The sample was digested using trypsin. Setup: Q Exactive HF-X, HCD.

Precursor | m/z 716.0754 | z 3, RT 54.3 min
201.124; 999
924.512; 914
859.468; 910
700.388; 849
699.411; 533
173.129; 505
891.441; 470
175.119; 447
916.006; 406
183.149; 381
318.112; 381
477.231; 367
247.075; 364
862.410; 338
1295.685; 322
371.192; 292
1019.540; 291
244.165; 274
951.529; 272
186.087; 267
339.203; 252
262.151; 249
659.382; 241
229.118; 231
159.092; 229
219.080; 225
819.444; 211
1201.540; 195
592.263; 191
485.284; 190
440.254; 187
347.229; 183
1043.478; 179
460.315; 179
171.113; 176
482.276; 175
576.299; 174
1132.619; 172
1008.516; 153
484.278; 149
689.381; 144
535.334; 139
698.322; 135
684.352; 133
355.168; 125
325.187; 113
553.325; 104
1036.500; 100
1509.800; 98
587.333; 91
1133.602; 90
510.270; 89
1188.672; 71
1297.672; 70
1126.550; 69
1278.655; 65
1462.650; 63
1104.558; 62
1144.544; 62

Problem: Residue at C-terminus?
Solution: K (lysine).

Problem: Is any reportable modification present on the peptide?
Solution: None.

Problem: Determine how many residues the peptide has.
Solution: 19 residues.

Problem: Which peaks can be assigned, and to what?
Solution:
171.113 → b2
339.203 → int PIQ
477.231 → y4
510.270 → y9++
576.299 → y5
689.381 → y6
819.444 → y14++
891.441 → y8
916.006 → y16-NH3++
924.512 → y16++
1019.540 → y9
1132.619 → y10
1278.655 → y11-NH3
1295.685 → y11
1509.800 → y13

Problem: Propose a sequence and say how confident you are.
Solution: GLKPIQTIYLKDSLVSNEK
How sure: confident

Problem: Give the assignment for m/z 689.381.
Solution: m/z 689.381 is identified as y6, representing the last 6 residues (LVSNEK), charge 1+.

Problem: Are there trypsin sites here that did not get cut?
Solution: After K11; 1 in total.

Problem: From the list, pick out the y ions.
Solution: y4, y5, y6, y8, y9, y10, y11, y13, y14 and y16.